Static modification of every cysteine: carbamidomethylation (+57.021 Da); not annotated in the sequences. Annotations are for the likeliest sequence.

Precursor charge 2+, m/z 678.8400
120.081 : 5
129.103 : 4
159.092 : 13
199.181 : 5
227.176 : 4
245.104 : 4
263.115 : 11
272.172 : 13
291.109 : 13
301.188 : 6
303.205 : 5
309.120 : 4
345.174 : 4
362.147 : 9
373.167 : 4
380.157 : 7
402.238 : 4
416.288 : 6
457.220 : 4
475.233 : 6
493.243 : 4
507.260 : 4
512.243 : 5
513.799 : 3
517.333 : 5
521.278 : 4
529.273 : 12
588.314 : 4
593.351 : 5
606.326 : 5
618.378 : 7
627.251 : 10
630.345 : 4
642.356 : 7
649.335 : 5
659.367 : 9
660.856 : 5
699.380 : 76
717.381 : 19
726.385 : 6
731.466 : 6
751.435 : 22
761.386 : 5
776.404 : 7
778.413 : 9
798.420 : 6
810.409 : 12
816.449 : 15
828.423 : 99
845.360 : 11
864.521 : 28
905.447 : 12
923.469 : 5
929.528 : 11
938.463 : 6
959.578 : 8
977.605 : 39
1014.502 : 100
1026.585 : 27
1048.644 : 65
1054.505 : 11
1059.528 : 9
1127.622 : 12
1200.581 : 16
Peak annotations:
y2: 272.172
y4: 529.273
y5: 642.356
y6: 699.380
y7: 828.423
y8: 1014.502
y9: 1200.581
y4-NH3: 512.243
a2: 129.103
int. WW-CO: 345.174
int. WW: 373.167
Imm-W: 159.092
Assignment: GVWWEGLQEPR [0.99]
Modifications: none
Calculated monoisotopic mass: 1355.6622 Da
Precursor error: +2.4 ppm
Cleavages seen: 7 of 10
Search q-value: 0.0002
Source protein: PWI domain-containing protein (BN1205_018050, B9Q643)
Taxon: Toxoplasma gondii
Neutral mass: 1355.665 Da
Probable second peptide in the scan: ILTPLVSLDTPGK/2 at m/z 677.40, with b2 227.176, y3 301.188, y4 402.238, y6 630.345, y7 717.381, y8 816.449, y9 929.528, y10 1026.585

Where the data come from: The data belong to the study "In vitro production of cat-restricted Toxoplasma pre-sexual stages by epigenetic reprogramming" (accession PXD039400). Species in the dataset: Homo sapiens and Toxoplasma gondii RH. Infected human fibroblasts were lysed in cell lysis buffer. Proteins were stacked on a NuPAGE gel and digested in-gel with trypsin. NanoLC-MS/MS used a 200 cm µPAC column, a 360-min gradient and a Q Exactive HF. The sample: strain: RH AP2XII-1 mAID / AP2XI-2 mAID; material: infected human foreskin fibroblast cells; genotype: AP2XII-1 and AP2XI-2 conditional double knockdown (auxin-inducible degron); treatment: indole-3-acetic acid (AP2 depletion); time: 48 h; medium: DMEM with 10% fetal bovine serum. The protein sample was treated with trypsin for digestion. Instrument of acquisition: Q Exactive HF.